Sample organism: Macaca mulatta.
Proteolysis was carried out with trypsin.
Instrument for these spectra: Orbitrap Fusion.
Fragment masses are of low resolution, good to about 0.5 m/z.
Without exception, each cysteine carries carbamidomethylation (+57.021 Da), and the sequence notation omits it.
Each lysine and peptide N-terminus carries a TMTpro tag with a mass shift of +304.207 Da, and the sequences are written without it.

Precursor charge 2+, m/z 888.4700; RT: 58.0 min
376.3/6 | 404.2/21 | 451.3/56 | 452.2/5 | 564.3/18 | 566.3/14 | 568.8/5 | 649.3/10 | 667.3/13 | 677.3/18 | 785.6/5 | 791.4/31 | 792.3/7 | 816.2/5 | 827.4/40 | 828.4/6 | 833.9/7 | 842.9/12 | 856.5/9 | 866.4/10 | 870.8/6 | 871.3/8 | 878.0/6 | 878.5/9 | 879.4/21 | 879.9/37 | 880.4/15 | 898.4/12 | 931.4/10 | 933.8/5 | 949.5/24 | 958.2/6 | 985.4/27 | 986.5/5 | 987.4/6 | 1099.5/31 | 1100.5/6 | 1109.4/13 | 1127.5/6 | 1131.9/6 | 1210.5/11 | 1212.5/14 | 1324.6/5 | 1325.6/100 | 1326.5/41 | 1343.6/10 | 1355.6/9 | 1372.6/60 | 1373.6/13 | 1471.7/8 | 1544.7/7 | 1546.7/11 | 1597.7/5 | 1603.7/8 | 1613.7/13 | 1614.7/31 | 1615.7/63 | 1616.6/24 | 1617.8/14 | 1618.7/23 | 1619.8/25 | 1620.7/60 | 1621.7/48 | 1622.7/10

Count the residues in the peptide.
Its length is 10 residues.

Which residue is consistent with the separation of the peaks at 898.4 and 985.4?
A difference of 87.0 is observed; it matches serine (S), residue mass 87.0.

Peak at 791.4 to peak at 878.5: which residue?
The difference is 87.1, which corresponds to serine (S), residue mass 87.0.

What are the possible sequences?
VCLNSACTDK
Confidence in the match: 99%
Other possibilities: nothing close

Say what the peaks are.
1325.6	b9
1372.6	y9
451.3	y1
1326.5	b9 isotope
827.4	y4
879.9	precursor-H2O^2+
791.4	b4
1099.5	y7
985.4	y6
949.5	b6
404.2	b1
564.3	b2
677.3	b3
566.3	y2
1212.5	y8
1373.6	y9 isotope
667.3	y3
1109.4	b7
898.4	y5
1210.5	b8
931.4	b6-H2O
649.3	a3 or y3-H2O
878.5	b5
1355.6	y9-NH3
792.3	b4 isotope
376.3	a1
828.4	y4 isotope
1100.5	y7 isotope
986.5	y6 isotope
452.2	y1 isotope

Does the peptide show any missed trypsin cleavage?
It has none.

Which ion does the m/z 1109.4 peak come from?
It is b7 at m/z 1109.4: the first 7 residues (VCLNSAC), charge 1+.

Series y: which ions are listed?
y1, y2, y3, y4, y5, y6, y7, y8 and y9.